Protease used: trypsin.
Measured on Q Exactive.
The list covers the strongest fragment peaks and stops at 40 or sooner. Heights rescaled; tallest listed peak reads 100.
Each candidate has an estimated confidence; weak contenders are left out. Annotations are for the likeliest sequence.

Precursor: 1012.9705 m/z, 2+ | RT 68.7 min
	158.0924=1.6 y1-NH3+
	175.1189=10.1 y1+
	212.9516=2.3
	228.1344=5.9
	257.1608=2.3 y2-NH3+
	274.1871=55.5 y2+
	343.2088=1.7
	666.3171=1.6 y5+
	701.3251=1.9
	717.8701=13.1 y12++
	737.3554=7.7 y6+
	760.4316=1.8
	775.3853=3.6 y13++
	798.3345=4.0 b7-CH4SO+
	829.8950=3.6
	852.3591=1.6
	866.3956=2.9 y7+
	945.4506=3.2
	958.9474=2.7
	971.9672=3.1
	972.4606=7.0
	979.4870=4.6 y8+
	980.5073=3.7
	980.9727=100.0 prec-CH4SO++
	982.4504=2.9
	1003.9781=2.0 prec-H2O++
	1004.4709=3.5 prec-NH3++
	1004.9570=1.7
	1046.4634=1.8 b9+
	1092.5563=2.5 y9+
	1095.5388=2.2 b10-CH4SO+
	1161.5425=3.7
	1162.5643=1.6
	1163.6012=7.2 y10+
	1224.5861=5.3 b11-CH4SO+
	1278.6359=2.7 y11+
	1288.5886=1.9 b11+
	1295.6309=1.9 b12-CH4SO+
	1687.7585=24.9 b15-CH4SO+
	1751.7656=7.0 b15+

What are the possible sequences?
(ac)-ANM(ox)TDRDAIIEAYNDVR
Chance of being right: 99%

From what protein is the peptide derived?
Coactosin-like protein (DPMN_170267, A0A9D4DYX7), residues 2 to 18.

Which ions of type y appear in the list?
y1, y2, y5, y6, y7, y8, y9, y10, y11, y12 and y13.